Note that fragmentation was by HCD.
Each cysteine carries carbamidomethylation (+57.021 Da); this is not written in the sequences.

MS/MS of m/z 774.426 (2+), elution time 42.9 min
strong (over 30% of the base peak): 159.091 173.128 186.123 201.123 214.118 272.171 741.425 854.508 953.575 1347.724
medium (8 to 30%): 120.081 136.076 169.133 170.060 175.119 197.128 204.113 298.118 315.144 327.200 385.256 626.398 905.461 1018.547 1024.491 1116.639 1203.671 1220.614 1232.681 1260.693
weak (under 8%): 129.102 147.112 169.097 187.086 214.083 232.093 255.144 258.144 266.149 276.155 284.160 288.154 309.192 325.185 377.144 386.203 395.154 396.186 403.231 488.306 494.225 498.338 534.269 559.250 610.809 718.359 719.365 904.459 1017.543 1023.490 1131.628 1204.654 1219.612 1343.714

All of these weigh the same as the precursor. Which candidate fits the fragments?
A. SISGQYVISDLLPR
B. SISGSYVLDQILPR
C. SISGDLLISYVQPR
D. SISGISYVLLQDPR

The answer is B. Totals of matched b and y ions: 9 for A, 14 for B, 7 for C and 8 for D.

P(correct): 0.99
Fragment annotation: 175.119: y1 | 272.171: y2 | 385.256: y3 | 498.338: y4 | 626.398: y5 | 741.425: y6 | 854.508: y7 | 953.575: y8 | 1116.639: y9 | 1203.671: y10 | 1260.693: y11 | 1347.724: y12 | 201.123: b2 | 288.154: b3 | 255.144: y2-NH3 | 173.128: a2 | 214.083: int SGS-H2O | 232.093: int SGS | 258.144: int ISG | 395.154: int SGSY | 136.076: imm(Y)